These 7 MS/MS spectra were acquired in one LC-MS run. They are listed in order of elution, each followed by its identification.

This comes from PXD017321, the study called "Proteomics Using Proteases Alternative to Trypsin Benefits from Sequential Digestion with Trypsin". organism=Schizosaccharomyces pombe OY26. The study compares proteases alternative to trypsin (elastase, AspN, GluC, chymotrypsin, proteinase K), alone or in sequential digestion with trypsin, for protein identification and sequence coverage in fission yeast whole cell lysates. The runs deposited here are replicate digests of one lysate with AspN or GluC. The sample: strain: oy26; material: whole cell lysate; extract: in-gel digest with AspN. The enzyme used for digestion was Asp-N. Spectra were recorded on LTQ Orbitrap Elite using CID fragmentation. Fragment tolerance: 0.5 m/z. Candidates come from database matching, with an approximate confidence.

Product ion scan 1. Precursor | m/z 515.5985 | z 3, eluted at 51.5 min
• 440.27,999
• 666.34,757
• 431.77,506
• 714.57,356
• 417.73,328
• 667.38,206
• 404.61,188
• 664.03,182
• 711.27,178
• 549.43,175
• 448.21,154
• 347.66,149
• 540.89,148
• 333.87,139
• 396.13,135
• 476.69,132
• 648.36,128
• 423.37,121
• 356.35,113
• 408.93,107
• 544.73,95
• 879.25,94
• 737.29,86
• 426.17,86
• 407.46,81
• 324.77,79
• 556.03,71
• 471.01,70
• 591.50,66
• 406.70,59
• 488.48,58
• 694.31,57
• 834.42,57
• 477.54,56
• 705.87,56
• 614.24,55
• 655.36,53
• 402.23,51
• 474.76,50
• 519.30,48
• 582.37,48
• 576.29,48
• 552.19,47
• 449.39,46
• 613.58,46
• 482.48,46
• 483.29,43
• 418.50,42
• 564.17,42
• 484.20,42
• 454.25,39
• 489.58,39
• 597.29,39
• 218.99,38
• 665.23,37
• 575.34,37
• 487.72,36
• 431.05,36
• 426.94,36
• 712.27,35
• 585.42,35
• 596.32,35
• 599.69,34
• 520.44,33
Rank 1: DRNPNNPAFATKTV - 99%
Modifications: none | Chemical formula: C66H105N21O22 | Calculated mass: 1543.7743 Da | Cleavages seen: 8 of 13 | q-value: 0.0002 | Protein: Probable clathrin heavy chain (chc1, Q10161)
Identified fragments: y(2) at 218.99, y(4) at 448.21, y(5) at 519.30, y(6) at 666.34, y(6)(2+) at 333.87, y(7) at 737.29, y(8) at 834.42, y(8)(2+) at 417.73, y(9)(2+) at 474.76, b(5) at 597.29, b(6) at 711.27, b(6)(2+) at 356.35, b(7)(2+) at 404.61, b(8) at 879.25, b(8)(2+) at 440.27, b(10)(2+) at 549.43, b(12)(2+) at 664.03, b(13)(2+) at 714.57, b(13)(3+) at 476.69, y(6)-H2O at 648.36, y(8)-H2O(2+) at 408.93, b(7)-NH3(2+) or b(7)-H2O(2+) at 396.13, y(4) 13C at 449.39, y(6) 13C at 667.38, b(6) 13C at 712.27

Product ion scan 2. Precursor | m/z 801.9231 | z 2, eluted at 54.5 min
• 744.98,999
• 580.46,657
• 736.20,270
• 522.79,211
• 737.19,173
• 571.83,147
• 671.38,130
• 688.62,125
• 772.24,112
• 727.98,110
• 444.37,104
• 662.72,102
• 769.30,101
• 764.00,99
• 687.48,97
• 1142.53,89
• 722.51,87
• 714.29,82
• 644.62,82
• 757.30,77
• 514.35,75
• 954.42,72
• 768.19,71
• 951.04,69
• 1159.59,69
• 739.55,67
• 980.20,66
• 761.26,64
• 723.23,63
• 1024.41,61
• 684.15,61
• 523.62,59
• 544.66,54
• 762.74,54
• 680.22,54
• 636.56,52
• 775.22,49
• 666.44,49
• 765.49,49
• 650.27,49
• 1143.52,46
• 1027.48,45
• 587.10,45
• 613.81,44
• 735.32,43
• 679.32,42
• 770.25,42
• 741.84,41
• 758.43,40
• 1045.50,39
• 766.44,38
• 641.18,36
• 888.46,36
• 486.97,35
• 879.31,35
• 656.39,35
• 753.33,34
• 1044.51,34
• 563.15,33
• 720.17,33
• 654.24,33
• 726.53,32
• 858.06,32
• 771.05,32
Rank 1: DRNLGSRNMDKALI - 90%
Modifications: none | Chemical formula: C65H115N23O22S | Calculated mass: 1601.8308 Da | Cleavages seen: 3 of 13 | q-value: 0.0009 | Protein: Heat shock protein homolog pss1 (pss1, O59838)
Identified fragments: y(4) at 444.37, b(9) at 1044.51, b(9)(2+) at 522.79, b(10) at 1159.59, b(10)(2+) at 580.46, b(11)(2+) at 644.62, b(9)-NH3 at 1027.48, b(10)-NH3 at 1142.53, b(10)-NH3 13C at 1143.52

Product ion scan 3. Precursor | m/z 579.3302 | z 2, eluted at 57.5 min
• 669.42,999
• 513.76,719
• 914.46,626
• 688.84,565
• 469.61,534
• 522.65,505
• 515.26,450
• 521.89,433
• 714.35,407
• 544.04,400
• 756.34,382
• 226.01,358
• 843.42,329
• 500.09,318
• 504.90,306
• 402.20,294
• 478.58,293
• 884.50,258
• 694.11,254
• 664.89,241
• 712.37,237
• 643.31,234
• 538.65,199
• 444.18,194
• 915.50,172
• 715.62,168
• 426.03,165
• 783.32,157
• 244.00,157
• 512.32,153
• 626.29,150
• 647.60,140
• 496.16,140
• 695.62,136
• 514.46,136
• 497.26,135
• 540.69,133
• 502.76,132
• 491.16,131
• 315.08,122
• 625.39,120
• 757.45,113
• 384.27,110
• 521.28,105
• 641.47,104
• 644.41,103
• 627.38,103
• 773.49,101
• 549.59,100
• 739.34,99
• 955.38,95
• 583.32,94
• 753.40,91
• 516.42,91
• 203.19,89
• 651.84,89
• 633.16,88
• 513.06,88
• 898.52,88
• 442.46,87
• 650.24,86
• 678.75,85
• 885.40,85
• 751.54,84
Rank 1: DKAEAQLKAAL - 99%
Modifications: none | Chemical formula: C50H88N14O17 | Calculated mass: 1156.6452 Da | Cleavages seen: 10 of 10 | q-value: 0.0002 | Protein: Threonine--tRNA ligase, cytoplasmic (ths1, P87144)
Identified fragments: y(2) at 203.19, y(4) at 402.20, y(5) at 515.26, y(6) at 643.31, y(7) at 714.35, y(8) at 843.42, y(9) at 914.46, y(10)(2+) at 521.89, b(2) at 244.00, b(3) at 315.08, b(4) at 444.18, b(7) at 756.34, b(8) at 884.50, b(9) at 955.38, b(10)(2+) at 513.76, b(2)-H2O at 226.01, b(7)-NH3 at 739.34, y(6)-NH3 or b(6)-NH3 at 626.29, y(5) 13C at 516.42, y(6) 13C at 644.41, b(7) 13C at 757.45, b(8) 13C at 885.40, y(9) 13C at 915.50

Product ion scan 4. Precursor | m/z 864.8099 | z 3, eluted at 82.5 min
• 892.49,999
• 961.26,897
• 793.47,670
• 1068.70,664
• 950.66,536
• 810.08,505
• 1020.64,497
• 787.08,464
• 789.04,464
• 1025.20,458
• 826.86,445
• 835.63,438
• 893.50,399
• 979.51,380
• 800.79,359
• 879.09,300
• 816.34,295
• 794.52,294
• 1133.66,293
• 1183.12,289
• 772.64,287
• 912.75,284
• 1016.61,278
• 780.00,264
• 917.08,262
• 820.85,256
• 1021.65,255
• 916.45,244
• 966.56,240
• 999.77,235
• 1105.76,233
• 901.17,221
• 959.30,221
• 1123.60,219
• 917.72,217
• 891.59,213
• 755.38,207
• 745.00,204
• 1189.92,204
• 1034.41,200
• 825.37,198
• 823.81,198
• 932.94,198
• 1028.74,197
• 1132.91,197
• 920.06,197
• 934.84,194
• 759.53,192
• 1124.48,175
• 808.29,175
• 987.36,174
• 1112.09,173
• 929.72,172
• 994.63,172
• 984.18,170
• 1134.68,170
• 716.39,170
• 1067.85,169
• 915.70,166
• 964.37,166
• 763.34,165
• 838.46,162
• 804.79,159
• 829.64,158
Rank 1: DITQSKYRLPQELKVGTREALF - 90%
Modifications: none | Chemical formula: C116H190N32O35 | Calculated mass: 2591.4071 Da | Cleavages seen: 11 of 21 | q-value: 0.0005 | Protein: Hexokinase-1 (hxk1, Q09756)
Identified fragments: y(7) at 793.47, y(8) at 892.49, y(9) at 1020.64, y(10) at 1133.66, y(14)(2+) at 800.79, y(15)(2+) at 879.09, y(20)(3+) at 789.04, y(21)(3+) at 826.86, b(9) at 1105.76, b(13)(2+) at 787.08, b(17)(2+) at 979.51, b(21)(3+) at 810.08, y(7) 13C at 794.52, y(8) 13C at 893.50, y(9) 13C at 1021.65, y(10) 13C at 1134.68

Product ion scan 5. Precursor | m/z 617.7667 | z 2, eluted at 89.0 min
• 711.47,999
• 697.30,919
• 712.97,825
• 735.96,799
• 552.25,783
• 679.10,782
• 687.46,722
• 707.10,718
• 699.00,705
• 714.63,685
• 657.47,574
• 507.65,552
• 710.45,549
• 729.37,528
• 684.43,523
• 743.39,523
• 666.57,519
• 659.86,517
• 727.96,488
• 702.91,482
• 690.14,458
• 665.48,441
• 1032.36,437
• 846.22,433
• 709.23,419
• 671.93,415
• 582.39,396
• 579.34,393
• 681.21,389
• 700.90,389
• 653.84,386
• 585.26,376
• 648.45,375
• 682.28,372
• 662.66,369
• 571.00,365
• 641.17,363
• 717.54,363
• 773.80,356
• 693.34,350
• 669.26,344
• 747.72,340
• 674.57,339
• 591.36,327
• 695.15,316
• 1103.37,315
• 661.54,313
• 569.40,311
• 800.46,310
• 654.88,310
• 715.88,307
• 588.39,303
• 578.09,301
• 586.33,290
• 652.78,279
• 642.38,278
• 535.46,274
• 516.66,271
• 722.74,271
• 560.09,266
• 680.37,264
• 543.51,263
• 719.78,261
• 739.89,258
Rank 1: DETC[Carbamidomethyl]NPESVAL - 90%
Modifications: carbamidomethylation on C4 | Chemical formula: C49H79N13O22S | Calculated mass: 1233.5183 Da | Cleavages seen: 4 of 10 | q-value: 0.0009 | Protein: Histidinol dehydrogenase (his2, Q9P777)
Identified fragments: y(7) at 729.37, b(7) at 846.22, b(9) at 1032.36, b(10) at 1103.37

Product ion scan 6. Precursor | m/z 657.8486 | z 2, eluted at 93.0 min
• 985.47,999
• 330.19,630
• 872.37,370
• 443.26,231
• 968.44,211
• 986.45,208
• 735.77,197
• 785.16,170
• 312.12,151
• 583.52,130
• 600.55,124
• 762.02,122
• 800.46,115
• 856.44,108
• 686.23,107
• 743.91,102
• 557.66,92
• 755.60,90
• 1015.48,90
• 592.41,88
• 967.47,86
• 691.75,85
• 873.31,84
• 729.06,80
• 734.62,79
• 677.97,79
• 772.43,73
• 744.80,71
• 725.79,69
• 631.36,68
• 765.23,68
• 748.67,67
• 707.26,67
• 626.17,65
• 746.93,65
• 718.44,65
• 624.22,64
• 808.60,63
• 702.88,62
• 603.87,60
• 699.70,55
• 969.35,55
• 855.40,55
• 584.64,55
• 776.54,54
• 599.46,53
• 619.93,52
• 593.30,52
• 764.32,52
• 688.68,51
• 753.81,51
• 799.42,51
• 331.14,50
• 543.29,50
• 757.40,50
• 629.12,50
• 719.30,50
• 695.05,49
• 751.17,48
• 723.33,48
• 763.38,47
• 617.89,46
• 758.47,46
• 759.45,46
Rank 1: [Acetyl]-SAVDKTNNLPTL - 99%
Modifications: acetylation on the N-terminus | Chemical formula: C56H95N15O21 | Calculated mass: 1313.6827 Da | Cleavages seen: 5 of 11 | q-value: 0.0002 | Protein: Uncharacterized hydrolase C25B8.12c (SPAC25B8.12c, Q9UTA6)
Identified fragments: y(3) at 330.19, y(4) at 443.26, y(7) at 772.43, y(9) at 1015.48, b(5) at 543.29, b(8) at 872.37, b(9) at 985.47, b(11)(2+) at 592.41, y(3)-H2O at 312.12, b(8)-NH3 at 855.40, b(9)-H2O at 967.47, b(9)-NH3 at 968.44, b(8) 13C at 873.31, b(9)-NH3 13C at 969.35, b(9) 13C at 986.45

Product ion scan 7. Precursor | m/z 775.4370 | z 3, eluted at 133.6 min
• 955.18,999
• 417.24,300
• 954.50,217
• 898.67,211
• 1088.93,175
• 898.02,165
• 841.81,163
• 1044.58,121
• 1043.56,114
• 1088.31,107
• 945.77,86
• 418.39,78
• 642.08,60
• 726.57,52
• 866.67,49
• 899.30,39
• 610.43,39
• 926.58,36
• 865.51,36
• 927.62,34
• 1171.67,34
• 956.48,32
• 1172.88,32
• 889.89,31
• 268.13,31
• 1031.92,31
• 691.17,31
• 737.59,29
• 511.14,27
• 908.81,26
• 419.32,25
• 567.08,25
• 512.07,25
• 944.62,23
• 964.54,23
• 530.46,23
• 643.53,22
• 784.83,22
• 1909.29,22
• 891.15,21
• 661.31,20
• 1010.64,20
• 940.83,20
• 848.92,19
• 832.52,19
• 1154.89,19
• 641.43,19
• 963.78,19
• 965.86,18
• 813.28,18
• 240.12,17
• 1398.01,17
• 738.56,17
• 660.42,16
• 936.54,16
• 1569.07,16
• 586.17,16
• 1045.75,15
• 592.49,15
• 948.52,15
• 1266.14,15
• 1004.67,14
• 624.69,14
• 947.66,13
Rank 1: DLVAIMSTLVKPNGEILIPGIM - 99%
Modifications: none | Chemical formula: C105H182N24O30S2 | Calculated mass: 2323.2895 Da | Cleavages seen: 8 of 21 | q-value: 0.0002 | Protein: Cys-Gly metallodipeptidase dug1 (dug1, Q9P6I2)
Identified fragments: y(4) at 417.24, y(5) at 530.46, y(13)(2+) at 691.17, b(9) at 944.62, b(10) at 1043.56, b(11) at 1171.67, b(15)(2+) at 784.83, b(20)(2+) at 1031.92, b(21)(2+) at 1088.31, b(9)-H2O at 926.58, b(18)-H2O(2+) at 945.77, y(16)(2+) or b(16)(2+) at 841.81, b(17)(2+) or y(17)-H2O(2+) at 898.02, b(18)(2+) or y(18)-H2O(2+) at 954.50, y(4) 13C at 418.39